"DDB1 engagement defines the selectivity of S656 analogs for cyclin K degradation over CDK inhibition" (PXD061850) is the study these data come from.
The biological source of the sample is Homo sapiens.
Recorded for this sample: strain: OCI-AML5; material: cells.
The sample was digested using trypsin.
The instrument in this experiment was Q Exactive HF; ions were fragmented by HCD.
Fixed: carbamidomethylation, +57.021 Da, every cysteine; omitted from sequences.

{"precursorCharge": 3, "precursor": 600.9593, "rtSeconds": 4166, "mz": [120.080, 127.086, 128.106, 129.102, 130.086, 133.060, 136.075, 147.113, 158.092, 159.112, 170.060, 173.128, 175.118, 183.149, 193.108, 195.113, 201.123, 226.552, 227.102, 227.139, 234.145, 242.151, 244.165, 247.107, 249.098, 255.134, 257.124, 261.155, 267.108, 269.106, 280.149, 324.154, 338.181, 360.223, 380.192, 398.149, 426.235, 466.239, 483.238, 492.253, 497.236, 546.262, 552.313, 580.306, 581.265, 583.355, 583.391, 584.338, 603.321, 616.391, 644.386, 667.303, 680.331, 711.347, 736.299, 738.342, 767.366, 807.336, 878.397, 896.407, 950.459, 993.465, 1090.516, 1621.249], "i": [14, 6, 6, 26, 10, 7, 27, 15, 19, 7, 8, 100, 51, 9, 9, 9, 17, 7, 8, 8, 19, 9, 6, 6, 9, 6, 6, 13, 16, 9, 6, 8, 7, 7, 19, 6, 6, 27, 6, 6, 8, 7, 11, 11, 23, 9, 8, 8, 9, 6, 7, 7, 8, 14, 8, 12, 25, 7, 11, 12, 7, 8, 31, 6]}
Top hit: SIIEHMPPESVDQYR (0.99)
Modified residues: none
Elemental formula: C78H121N21O26S
Mass error: +2.7 ppm
Matched intensity: 60%
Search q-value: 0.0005
Source protein: Exportin-2 (CSE1L, P55060)
Precursor neutral mass: 1799.856 Da
Cleavage: one end was not made by the enzyme
Order not fixed by the main ion series: S1-I2, I3-H5
Explained peaks:
m/z 136.075: imm Y
m/z 158.092: y1-NH3
m/z 173.128: a2
m/z 175.118: y1
m/z 195.113: int PP
m/z 201.123: b2
m/z 227.102: int PE
m/z 249.098: int EH-H2O
m/z 267.108: int EH
m/z 269.106: int HM
m/z 324.154: int PPE
m/z 338.181: y2
m/z 380.192: int IEH
m/z 398.149: int EHM
m/z 466.239: y3
m/z 497.236: y8++
m/z 552.313: a5
m/z 580.306: b5
m/z 581.265: y4
m/z 680.331: y5
m/z 711.347: b6
m/z 767.366: y6
m/z 878.397: y7-H2O
m/z 896.407: y7
m/z 993.465: y8
m/z 1090.516: y9